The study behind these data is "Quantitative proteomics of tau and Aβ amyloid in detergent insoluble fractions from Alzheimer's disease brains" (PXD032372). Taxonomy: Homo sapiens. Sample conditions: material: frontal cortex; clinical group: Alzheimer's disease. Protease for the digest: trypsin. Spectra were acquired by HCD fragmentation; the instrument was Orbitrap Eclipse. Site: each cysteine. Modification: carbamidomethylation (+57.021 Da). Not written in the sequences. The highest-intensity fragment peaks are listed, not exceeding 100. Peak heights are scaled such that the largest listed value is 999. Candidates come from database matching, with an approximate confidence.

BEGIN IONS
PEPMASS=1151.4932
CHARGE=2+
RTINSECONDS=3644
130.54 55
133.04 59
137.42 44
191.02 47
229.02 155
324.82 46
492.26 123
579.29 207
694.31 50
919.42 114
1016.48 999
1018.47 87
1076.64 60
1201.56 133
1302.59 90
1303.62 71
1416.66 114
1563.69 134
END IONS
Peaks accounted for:
133.04: C(cam) immonium
492.26: y4+
579.29: y5+
694.31: y6+
919.42: y8+
1016.48: y9+
1201.56: y11+
1302.59: y12+
1416.66: y13+
1563.69: y14+
Peptide candidates:
  FSCNTEFNTGQPPQDSPYGR (prob. 0.90)
Modified residues: only the fixed ones
Elemental formula: C98H140N28O35S
Calculated mass: 2300.9757 Da
Error: -1.7 ppm
Explained intensity: 78%
Protein match: Phytanoyl-CoA hydroxylase-interacting protein (PHYHIP, Q92561)
Residues: 184-203
Protein's organism: Homo sapiens
Measured neutral mass: 2300.972 Da
Order not shown by the fragments: F1-E6, G10-Q11, P13-Q14, P17-R20